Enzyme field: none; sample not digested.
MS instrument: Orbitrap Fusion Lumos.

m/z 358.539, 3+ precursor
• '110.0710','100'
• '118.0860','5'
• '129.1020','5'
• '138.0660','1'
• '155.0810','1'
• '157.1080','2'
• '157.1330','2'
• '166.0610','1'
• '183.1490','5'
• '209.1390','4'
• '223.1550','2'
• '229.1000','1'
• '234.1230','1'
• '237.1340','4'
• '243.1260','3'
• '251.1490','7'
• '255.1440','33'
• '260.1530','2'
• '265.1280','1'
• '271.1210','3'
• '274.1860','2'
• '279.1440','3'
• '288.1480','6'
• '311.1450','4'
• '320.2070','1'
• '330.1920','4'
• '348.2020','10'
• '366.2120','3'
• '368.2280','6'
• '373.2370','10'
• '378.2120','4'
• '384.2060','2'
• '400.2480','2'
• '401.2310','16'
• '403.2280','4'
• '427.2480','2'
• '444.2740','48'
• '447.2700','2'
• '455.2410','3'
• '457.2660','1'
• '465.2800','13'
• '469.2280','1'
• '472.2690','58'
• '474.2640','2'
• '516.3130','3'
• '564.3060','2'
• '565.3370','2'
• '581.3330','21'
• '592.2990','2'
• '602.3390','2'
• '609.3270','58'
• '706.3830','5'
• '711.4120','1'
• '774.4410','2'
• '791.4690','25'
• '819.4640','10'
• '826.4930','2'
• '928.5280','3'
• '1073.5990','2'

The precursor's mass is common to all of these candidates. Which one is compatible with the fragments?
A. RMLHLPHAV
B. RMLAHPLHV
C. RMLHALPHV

B, RMLAHPLHV.

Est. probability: 0.99
Labelled peaks: 118.0860 = y1 +V | 255.1440 = y2 +H | 368.2280 = y3 +L | 465.2800 = y4 +P | 602.3390 = y5 +H | 288.1480 = b2 +RM | 401.2310 = b3 +L | 472.2690 = b4 +A | 609.3270 = b5 +H | 706.3830 = b6 +P | 819.4640 = b7 +L | 237.1340 = y2-H2O | 447.2700 = y4-H2O | 271.1210 = b2-NH3 | 384.2060 = b3-NH3 | 455.2410 = b4-NH3 | 592.2990 = b5-NH3 | 260.1530 = a2 | 373.2370 = a3 | 444.2740 = a4 | 581.3330 = a5 | 791.4690 = a7 | 1073.5990 = parent | 223.1550 = LH-CO internal | 251.1490 = LH internal | 348.2020 = HPL internal | 110.0710 = H immonium